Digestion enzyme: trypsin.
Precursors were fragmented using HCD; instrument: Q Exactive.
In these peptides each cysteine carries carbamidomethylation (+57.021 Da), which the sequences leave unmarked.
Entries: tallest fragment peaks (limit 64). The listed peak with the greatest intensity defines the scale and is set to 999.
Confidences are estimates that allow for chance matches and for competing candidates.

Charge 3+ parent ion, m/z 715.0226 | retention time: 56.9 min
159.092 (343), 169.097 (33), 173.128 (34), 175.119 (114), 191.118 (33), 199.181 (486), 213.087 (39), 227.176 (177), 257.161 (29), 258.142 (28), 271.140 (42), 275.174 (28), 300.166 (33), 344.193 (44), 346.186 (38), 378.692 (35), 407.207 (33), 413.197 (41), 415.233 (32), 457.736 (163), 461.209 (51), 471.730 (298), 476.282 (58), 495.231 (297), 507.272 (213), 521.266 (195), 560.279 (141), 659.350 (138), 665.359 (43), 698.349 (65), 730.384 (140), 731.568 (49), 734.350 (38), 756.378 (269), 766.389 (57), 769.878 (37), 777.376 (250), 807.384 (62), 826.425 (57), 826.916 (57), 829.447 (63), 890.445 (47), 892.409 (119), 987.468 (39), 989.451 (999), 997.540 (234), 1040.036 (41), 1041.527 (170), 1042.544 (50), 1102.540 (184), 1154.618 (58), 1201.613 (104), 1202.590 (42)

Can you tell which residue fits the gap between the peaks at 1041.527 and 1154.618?
The gap amounts to 113.091; the matching residue is leucine or isoleucine (L/I) at residue mass 113.084.

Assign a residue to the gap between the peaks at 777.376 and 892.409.
Delta = 115.033; match: aspartate (D) (residue mass 115.027).

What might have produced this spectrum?
TK(gg)AGFHWVIPDGEDTTVR
Est. probability: 0.99
Could also be: nothing close

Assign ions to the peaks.
imm W (159.092), y1 (175.119), int. PD (213.087), y2-NH3 (257.161), b2 (344.193), b6^2 (378.692), int. AGFH (413.197), b3 (415.233), b7^2 (471.730), y4 (476.282), y9^2 (495.231), b8^2 (521.266), b6 (756.378), y7 (777.376), y8 (892.409), y9 (989.451), b8 (1041.527), y10 (1102.540), b9 (1154.618), y11 (1201.613)

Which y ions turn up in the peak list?
y1, y4, y7, y8, y9, y10 and y11.